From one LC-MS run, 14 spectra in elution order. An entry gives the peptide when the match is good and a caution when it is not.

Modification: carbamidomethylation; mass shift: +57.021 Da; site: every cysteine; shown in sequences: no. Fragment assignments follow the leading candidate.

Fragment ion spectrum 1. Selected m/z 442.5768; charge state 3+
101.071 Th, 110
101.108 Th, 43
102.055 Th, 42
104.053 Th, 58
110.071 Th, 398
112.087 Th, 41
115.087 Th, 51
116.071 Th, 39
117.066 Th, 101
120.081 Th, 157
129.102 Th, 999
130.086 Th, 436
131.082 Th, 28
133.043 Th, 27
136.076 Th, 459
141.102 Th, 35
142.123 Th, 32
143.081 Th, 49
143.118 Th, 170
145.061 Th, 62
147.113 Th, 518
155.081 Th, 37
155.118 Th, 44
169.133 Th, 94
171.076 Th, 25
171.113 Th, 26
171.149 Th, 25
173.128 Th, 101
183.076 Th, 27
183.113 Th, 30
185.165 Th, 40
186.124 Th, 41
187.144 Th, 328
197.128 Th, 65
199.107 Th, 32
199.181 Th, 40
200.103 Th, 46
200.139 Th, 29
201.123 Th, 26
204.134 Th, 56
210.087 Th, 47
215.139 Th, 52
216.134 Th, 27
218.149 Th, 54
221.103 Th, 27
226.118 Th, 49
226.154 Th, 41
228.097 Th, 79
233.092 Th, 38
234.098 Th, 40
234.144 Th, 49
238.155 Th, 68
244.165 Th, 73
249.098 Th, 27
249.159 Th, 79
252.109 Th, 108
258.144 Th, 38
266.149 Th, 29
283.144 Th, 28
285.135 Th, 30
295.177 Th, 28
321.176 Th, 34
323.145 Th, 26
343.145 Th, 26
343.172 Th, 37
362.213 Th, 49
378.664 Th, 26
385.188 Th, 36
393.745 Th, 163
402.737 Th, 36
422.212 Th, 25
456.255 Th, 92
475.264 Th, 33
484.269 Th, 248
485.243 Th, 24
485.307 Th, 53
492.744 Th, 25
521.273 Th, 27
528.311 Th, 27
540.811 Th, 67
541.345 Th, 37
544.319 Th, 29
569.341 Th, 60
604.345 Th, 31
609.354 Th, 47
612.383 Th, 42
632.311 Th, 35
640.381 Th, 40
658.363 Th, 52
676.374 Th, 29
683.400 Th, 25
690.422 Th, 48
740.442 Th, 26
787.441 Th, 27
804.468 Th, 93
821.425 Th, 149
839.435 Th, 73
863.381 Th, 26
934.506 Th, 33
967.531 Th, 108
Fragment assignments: none made
ID: no peptide assigned

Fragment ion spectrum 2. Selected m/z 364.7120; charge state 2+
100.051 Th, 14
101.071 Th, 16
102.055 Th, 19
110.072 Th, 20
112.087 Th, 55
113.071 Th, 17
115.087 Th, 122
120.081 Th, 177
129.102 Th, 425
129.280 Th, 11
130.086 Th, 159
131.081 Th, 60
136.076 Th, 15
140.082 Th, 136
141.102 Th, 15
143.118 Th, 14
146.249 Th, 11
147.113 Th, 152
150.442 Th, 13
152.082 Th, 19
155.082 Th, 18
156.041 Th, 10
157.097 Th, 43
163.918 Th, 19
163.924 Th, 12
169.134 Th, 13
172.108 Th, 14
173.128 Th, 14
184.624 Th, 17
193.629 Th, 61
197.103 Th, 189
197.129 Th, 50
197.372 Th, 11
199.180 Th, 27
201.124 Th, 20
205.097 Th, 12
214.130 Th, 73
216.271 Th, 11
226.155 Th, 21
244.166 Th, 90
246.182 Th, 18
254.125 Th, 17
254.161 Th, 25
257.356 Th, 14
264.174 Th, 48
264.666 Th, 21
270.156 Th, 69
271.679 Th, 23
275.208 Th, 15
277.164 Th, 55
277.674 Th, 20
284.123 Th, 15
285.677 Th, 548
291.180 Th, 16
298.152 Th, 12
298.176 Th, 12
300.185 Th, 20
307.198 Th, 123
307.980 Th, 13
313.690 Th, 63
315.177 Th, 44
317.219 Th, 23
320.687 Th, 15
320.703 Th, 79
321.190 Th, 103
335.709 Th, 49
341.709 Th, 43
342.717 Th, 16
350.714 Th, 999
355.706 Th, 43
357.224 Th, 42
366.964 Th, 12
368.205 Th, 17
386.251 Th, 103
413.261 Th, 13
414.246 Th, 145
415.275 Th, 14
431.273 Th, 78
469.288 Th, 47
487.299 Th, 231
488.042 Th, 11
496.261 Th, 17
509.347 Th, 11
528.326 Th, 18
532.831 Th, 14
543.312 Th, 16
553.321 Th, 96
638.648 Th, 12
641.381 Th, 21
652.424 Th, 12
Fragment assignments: none made
ID: none found

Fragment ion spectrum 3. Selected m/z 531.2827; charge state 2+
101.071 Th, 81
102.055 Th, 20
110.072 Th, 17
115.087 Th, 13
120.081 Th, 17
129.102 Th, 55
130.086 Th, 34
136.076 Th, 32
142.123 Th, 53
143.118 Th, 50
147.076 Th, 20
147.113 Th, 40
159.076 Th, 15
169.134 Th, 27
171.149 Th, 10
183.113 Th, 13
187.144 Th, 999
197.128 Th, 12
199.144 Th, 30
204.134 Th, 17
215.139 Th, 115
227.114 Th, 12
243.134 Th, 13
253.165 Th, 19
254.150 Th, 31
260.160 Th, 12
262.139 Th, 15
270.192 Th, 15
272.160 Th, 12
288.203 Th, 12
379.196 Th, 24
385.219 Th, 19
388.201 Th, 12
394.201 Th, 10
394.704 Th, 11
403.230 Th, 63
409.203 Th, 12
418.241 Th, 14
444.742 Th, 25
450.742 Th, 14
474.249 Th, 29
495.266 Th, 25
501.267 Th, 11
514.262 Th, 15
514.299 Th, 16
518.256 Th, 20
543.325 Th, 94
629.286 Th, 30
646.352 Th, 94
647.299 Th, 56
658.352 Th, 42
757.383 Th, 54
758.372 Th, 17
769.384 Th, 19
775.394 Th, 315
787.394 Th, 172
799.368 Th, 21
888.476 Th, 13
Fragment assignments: none made
ID: unidentified

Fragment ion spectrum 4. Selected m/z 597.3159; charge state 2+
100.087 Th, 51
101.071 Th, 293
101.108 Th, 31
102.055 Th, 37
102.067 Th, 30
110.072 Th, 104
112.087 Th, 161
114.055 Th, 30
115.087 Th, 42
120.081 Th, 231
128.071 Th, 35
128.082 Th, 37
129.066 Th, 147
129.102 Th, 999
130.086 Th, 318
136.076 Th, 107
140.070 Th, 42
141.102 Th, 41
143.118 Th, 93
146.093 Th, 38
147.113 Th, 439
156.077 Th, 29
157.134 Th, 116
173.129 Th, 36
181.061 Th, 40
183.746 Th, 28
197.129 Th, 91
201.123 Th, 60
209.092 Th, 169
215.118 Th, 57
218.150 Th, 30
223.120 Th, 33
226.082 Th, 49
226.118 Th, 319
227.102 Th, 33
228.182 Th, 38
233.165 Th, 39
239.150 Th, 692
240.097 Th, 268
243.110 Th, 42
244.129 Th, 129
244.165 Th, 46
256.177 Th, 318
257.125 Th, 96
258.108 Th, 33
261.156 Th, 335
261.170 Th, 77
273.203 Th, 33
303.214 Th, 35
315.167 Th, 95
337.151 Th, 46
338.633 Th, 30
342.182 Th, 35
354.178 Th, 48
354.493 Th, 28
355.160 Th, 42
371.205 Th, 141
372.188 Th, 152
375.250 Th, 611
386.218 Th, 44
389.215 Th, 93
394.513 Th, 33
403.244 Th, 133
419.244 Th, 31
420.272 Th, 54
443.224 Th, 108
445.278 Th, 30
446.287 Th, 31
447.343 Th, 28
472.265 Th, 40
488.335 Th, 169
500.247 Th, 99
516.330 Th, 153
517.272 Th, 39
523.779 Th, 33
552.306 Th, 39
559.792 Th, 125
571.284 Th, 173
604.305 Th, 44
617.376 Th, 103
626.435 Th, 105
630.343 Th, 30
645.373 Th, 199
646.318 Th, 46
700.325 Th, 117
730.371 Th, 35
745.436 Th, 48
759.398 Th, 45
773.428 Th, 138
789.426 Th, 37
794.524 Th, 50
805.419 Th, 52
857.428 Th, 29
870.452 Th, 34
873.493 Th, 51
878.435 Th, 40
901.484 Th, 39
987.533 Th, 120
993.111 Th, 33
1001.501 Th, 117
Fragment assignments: none made
ID: unidentified

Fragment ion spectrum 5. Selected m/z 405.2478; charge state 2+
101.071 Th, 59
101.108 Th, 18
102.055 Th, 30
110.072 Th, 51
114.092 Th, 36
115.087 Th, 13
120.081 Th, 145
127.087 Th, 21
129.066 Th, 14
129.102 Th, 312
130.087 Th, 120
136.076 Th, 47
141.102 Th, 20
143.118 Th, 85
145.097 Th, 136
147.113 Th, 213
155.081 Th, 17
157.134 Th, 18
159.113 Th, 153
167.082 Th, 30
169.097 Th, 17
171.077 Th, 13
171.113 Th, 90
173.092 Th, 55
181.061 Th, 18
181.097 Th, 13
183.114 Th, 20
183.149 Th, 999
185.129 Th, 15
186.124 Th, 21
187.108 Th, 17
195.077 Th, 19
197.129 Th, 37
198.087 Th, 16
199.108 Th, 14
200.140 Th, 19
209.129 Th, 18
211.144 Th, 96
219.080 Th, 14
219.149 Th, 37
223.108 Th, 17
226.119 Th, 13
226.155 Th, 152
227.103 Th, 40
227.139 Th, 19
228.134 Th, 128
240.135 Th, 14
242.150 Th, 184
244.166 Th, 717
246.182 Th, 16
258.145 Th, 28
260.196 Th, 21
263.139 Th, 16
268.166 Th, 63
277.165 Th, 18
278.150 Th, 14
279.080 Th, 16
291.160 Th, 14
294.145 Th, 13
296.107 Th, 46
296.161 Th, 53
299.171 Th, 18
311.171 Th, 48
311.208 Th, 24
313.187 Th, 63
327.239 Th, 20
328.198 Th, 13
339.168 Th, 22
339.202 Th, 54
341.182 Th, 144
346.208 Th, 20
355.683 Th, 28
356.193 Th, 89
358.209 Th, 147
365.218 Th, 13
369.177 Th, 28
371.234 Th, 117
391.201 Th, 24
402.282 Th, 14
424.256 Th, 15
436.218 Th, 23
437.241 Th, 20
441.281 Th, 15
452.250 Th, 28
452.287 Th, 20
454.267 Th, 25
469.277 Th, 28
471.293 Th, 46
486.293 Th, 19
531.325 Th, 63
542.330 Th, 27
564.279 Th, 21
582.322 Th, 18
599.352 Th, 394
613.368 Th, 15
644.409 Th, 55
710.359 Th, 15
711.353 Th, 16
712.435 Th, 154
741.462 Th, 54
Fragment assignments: y1 +K at 147.113, y2 +P at 244.166, y3 +N at 358.209, y4 +L at 471.293, y5 +A at 542.330, y6 +G at 599.352, y7 +I at 712.435, b2 +PI at 211.144, b3 +G at 268.166, b4 +A at 339.202, b5 +L at 452.287, y1-18 at 129.102, y1-17 at 130.087, y2-18 at 226.155, y2-17 at 227.139, y3-17 at 341.182, y4-17 at 454.267, y6-17 at 582.322, a2 at 183.149, a4 at 311.208, int(GA-28) at 101.071, int(GA) at 129.066, int(IG-28) at 143.118, int(AL-28) at 157.134, int(IG) at 171.113, int(AL) at 185.129, int(LN-28) at 200.140, int(LN) at 228.134, int(IGA) at 242.150, int(ALN) at 299.171, int(GALN) at 356.193, imm K at 101.108
ID: PIGALNPK
Estimated confidence: good
Modified residues: none
Error: +0.4 ppm
Share of listed intensity explained: 67%

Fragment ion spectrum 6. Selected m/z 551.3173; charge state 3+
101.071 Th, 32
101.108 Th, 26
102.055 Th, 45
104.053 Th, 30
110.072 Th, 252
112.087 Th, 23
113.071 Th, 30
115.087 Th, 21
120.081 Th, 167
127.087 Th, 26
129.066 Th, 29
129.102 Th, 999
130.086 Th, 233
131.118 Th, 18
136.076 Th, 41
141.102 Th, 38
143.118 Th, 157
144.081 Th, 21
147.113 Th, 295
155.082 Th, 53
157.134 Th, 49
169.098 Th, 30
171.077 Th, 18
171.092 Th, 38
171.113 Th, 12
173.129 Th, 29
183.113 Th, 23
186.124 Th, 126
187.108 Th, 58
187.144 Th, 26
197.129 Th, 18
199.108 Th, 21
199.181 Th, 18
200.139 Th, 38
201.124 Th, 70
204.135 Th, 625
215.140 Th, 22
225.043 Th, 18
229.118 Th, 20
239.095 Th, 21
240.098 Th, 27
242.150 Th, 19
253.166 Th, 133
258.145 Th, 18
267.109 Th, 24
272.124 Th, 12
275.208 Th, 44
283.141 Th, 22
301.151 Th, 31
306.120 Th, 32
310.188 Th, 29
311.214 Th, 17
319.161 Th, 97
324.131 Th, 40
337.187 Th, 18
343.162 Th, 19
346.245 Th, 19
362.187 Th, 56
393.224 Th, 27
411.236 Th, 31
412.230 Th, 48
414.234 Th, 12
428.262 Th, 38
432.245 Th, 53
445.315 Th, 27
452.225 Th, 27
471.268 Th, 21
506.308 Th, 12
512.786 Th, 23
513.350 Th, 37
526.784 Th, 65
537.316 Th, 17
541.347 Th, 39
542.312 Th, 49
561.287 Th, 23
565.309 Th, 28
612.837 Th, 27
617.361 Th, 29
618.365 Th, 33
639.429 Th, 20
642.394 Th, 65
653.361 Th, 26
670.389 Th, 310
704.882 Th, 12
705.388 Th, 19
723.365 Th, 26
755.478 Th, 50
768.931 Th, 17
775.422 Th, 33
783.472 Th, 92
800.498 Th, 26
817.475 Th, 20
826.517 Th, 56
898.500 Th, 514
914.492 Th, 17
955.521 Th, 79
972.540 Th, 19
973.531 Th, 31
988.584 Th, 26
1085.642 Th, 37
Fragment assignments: none made
ID: no confident match

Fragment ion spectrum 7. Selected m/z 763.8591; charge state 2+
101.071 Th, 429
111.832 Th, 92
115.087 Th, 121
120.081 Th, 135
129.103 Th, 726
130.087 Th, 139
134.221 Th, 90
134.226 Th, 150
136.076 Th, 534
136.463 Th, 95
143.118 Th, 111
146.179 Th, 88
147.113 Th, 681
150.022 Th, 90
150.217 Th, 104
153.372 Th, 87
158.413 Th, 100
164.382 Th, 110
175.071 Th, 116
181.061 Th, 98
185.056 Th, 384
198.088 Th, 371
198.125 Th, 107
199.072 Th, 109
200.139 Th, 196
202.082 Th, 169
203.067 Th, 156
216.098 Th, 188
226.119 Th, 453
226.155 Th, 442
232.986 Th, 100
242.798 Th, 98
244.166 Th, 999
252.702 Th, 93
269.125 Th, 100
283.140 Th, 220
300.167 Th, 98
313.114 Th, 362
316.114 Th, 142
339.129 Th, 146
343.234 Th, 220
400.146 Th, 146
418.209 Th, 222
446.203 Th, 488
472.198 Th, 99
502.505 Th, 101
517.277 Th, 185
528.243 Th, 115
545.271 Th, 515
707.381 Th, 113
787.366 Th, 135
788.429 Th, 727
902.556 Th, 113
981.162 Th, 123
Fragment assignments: none made
ID: unknown

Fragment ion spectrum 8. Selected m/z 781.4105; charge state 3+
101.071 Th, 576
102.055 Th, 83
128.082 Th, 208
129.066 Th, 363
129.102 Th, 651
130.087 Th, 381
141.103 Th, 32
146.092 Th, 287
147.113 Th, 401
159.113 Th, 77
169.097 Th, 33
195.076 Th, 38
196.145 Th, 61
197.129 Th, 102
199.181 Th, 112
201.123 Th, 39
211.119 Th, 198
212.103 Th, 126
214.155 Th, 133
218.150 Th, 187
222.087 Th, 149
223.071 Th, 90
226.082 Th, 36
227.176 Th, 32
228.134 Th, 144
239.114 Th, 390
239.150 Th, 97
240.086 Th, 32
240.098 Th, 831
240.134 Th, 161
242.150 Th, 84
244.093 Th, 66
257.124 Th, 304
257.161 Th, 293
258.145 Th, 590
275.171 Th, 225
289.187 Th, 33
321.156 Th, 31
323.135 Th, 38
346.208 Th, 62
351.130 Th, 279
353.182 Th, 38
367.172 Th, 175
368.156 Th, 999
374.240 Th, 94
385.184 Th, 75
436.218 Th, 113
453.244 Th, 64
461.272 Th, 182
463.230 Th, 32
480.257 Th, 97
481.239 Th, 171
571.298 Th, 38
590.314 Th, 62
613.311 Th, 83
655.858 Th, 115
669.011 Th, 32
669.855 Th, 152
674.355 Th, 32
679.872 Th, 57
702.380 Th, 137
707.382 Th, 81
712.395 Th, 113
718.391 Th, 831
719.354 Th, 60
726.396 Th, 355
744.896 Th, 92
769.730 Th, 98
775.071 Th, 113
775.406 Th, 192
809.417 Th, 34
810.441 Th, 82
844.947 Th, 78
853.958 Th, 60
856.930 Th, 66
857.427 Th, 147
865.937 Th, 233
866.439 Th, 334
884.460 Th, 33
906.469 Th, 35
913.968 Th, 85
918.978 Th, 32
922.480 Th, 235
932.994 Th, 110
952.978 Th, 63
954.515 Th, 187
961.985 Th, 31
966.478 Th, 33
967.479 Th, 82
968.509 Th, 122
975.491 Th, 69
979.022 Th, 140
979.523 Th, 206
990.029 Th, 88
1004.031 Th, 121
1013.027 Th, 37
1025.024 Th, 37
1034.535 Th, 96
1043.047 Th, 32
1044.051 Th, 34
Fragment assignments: none made
ID: no confident match

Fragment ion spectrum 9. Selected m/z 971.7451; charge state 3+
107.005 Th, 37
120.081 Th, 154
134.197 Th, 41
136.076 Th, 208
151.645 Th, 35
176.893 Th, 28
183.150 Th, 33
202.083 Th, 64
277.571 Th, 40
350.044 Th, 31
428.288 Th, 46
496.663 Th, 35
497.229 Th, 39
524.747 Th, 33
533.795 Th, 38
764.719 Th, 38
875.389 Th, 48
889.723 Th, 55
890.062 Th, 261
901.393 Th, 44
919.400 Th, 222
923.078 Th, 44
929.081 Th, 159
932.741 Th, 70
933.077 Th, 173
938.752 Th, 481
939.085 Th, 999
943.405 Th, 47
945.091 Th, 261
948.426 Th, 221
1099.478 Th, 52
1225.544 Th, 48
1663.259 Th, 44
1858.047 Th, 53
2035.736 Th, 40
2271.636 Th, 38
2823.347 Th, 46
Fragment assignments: none made
ID: no peptide assigned

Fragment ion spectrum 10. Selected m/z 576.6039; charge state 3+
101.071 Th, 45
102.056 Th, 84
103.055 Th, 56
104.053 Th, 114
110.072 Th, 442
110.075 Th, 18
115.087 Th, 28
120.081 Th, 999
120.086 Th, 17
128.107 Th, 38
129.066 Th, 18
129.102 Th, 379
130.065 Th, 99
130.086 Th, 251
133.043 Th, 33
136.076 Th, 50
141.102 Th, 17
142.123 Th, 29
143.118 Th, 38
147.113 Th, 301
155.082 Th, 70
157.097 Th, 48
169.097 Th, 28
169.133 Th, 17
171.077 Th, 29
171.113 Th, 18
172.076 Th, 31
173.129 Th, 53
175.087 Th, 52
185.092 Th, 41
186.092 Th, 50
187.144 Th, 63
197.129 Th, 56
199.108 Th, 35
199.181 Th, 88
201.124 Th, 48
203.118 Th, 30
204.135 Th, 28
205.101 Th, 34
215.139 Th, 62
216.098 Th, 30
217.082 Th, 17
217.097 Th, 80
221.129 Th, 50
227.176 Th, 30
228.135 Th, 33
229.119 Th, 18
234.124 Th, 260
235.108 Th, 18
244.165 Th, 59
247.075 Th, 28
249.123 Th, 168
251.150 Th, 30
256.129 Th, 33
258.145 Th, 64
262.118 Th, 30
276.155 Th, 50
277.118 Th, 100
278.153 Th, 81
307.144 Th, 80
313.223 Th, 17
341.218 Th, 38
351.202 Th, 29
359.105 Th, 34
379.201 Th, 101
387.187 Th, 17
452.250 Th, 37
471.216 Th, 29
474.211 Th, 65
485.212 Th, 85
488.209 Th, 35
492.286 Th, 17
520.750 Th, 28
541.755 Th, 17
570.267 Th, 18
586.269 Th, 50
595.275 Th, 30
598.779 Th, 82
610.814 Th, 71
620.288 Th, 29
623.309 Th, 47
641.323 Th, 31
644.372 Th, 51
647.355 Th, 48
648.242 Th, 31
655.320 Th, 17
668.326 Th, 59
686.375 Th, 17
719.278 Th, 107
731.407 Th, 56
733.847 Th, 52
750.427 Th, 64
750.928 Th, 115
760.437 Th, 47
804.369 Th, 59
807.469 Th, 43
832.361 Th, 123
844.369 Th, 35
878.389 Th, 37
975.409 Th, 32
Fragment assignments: y1 +K at 147.113, y2 +M at 278.153, y3 +T at 379.201, y4 +I at 492.286, y10(2+) at 610.814, y11(2+) +D at 668.326, y12(2+) +M at 733.847, b2 +NF at 262.118, y1-18 at 129.102, y1-17 at 130.086, a2 at 234.124, int(IT-28) at 187.144, int(IT-18) at 197.129, int(IT) at 215.139, int(DT) at 217.082, int(MD) at 247.075, int(HI) at 251.150, imm M at 104.053, imm H at 110.072, imm F at 120.081, imm Y at 136.076
ID: NFMDTYRNGHITMK
Estimated confidence: good
Modified residues: none
Error: -1.2 ppm
Share of listed intensity explained: 49%

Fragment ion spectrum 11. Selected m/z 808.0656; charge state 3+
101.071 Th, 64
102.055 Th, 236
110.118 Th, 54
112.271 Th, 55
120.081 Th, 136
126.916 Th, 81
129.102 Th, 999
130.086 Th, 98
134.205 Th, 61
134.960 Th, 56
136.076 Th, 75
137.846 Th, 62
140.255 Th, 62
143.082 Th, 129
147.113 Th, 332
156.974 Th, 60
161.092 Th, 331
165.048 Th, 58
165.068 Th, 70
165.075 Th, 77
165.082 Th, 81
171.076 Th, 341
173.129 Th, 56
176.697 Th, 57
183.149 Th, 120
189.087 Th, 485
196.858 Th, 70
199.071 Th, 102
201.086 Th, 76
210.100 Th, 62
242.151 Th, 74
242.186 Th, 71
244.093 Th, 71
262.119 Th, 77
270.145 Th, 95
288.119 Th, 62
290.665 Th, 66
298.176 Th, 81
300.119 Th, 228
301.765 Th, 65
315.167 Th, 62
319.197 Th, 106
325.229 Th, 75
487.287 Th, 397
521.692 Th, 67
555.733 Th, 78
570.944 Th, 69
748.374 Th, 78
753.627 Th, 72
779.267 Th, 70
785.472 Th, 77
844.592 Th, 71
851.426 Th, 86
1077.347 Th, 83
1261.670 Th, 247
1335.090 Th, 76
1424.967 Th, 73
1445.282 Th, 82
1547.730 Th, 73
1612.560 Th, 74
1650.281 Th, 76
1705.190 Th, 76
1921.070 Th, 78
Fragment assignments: none made
ID: unidentified

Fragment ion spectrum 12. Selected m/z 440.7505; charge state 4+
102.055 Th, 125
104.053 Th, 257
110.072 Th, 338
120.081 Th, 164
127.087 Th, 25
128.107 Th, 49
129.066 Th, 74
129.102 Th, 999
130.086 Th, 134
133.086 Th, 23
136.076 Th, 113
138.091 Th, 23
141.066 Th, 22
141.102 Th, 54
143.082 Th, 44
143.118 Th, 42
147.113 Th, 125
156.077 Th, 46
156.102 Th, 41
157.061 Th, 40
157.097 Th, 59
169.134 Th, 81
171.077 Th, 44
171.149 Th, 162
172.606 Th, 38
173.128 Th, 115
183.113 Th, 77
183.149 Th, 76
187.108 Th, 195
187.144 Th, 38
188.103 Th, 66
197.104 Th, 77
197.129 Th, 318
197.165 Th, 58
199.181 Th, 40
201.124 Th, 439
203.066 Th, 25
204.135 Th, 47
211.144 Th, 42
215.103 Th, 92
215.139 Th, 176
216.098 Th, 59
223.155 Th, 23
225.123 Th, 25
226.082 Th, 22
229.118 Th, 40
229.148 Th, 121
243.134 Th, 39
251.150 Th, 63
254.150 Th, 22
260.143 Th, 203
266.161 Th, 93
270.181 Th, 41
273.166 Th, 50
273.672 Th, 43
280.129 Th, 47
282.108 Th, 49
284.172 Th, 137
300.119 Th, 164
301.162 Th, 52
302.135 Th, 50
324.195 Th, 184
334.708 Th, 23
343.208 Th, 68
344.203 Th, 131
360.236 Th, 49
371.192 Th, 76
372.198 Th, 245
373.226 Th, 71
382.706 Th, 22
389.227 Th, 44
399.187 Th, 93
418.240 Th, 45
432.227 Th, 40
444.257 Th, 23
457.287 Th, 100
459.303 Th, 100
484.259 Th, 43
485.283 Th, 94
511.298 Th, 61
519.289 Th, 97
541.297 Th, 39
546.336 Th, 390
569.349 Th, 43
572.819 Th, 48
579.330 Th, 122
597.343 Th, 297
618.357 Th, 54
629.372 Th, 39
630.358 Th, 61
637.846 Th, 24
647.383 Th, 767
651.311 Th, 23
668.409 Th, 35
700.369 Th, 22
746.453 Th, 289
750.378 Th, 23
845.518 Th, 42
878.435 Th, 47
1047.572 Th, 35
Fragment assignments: none made
ID: unassigned
A peptide near this m/z would explain some peaks: ELMKLPSDVVTSVRGK/4 at m/z 440.50, with y1 at 147.113, y2 at 204.135, b2 at 243.134, y3 at 360.236, y4 at 459.303, y5 at 546.336, y6 at 647.383, y7 at 746.453, y8 at 845.518

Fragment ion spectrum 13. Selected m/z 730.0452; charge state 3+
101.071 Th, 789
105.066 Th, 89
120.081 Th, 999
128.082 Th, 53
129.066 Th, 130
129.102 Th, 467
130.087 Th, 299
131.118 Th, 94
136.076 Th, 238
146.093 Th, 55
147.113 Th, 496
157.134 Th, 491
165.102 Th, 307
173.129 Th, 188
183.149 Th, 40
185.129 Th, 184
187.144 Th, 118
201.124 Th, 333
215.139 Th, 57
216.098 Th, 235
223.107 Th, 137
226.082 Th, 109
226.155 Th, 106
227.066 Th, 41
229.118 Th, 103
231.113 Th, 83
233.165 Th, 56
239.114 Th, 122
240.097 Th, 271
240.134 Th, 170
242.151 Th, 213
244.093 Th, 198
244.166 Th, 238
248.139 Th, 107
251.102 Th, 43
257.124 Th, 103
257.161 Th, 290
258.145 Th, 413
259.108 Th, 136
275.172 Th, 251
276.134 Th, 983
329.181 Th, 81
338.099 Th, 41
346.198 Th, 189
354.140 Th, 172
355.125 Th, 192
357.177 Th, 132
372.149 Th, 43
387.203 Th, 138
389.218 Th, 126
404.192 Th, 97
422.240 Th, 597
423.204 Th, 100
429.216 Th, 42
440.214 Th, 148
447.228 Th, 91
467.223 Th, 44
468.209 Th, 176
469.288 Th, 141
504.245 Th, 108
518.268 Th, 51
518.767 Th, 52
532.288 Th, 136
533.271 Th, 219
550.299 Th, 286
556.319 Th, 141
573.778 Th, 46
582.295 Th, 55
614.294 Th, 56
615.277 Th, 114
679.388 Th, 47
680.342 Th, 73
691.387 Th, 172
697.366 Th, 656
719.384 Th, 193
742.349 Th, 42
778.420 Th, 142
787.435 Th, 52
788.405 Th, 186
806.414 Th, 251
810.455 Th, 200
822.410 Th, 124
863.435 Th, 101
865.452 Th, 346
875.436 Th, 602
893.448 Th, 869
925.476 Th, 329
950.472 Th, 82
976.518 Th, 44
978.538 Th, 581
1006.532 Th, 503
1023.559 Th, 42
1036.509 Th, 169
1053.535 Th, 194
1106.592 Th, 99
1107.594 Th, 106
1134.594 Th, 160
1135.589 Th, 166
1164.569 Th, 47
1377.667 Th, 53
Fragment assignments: none made
ID: unassigned

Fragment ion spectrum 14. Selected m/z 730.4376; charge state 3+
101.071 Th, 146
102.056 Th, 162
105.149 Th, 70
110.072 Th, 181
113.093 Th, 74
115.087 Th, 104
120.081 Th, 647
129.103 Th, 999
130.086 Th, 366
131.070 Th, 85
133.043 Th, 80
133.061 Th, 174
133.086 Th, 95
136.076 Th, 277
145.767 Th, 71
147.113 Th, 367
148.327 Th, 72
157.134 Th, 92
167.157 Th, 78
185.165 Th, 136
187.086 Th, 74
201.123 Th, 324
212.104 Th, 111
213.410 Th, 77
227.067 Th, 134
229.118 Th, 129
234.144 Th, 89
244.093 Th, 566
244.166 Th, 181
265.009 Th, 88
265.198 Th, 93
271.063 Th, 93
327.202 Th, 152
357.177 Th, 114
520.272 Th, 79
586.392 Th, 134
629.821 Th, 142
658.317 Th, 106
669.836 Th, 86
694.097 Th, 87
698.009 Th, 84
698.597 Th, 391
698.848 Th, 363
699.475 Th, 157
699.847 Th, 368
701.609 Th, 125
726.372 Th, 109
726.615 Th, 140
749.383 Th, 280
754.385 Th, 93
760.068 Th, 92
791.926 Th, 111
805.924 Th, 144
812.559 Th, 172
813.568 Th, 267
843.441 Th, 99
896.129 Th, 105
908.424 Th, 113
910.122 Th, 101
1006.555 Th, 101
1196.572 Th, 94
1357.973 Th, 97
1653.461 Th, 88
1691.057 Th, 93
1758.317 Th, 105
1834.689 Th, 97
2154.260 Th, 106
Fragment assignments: none made
ID: unknown

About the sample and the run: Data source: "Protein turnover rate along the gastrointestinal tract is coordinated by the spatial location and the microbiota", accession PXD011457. The sample derives from Mus musculus. Epithelial cells were lysed in boiling SDS buffer, digested with LysC by FASP and fractionated by SAX into pH fractions. Mucus samples were prepared by FASP with guanidinium chloride. Analysis was by nanoLC-MS/MS on a Q Exactive. Conditions of this sample: fraction: SAX fraction pH 11. How were the ions fragmented? By HCD.